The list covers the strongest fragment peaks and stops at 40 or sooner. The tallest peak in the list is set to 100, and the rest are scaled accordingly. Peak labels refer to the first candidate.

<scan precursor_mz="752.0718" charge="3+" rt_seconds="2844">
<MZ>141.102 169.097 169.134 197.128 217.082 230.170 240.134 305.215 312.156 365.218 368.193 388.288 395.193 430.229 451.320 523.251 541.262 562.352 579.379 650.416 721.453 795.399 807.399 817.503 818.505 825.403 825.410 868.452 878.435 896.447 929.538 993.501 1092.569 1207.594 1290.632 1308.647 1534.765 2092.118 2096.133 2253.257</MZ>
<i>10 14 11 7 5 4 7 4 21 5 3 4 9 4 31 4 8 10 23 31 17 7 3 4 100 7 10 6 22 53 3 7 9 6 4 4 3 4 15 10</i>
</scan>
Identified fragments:
mz,ion
451.32,y1 +K[TMTpro]
579.38,y2 +Q
650.42,y3 +A
721.45,y4 +A
818.51,y5 +P
825.41,b9
896.45,b10 +A
993.50,b11 +P
1092.57,b12 +V
1207.59,b13 +D
1308.65,b14 +T
562.35,y2-NH3
929.54,y6-NH3
807.40,b9-H2O
878.44,b10-H2O
1290.63,b14-H2O
868.45,a10
141.10,int(AP-CO)
169.10,int(AP)
169.13,int(PV-CO)
197.13,int(PV)
217.08,int(DT)
240.13,int(PAA)
312.16,int(PVD)
365.22,int(PGPL)
368.19,int(QPAA)
541.26,int(PVDTQ)
305.22,intact tag
Proposed sequence: TPGPLSSQGAPVDTQPAAQK[TMTpro]
P(correct): 0.99
Modifications: a TMTpro tag on K20 | Calculated monoisotopic mass: 2253.1926 Da | Precursor error: +0.4 ppm | Share of listed intensity explained: 85% | Backbone bonds with an ion: 11 of 19 | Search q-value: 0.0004 | Species: Rattus norvegicus | Precursor neutral mass: 2253.194 Da | Stretches of unproven order: T1-G9

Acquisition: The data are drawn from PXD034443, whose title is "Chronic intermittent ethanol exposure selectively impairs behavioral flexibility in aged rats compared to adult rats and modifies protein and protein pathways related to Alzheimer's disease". The sample material stems from Rattus norvegicus. The enzyme used for digestion was trypsin. The mass spectrometer used for acquisition was Q Exactive HF.